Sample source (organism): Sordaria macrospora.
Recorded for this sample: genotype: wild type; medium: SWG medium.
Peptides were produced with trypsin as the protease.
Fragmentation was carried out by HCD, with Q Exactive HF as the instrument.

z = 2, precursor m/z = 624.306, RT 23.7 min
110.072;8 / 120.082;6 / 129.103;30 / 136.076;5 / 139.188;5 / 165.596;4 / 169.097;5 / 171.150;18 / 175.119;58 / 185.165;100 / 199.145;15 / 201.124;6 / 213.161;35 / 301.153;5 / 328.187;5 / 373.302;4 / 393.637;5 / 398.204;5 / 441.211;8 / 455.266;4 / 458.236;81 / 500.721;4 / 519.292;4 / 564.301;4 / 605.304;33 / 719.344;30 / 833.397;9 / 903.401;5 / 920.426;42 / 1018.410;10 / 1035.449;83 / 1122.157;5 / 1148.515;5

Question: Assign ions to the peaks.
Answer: 120.082 [Imm-F]; 169.097 [PA internal]; 175.119 [y1]; 185.165 [a2]; 213.161 [b2]; 328.187 [b3]; 441.211 [y4-NH3]; 458.236 [y4]; 605.304 [y5]; 719.344 [y6]; 833.397 [y7]; 903.401 [y8-NH3]; 920.426 [y8]; 1018.410 [y9-NH3]; 1035.449 [y9]

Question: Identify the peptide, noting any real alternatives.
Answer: VLDSNNFPADR (confidence 0.99)

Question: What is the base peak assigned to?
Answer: The ion at m/z 185.165 is a2, corresponding to the first 2 residues (VL), charge 1+, minus CO.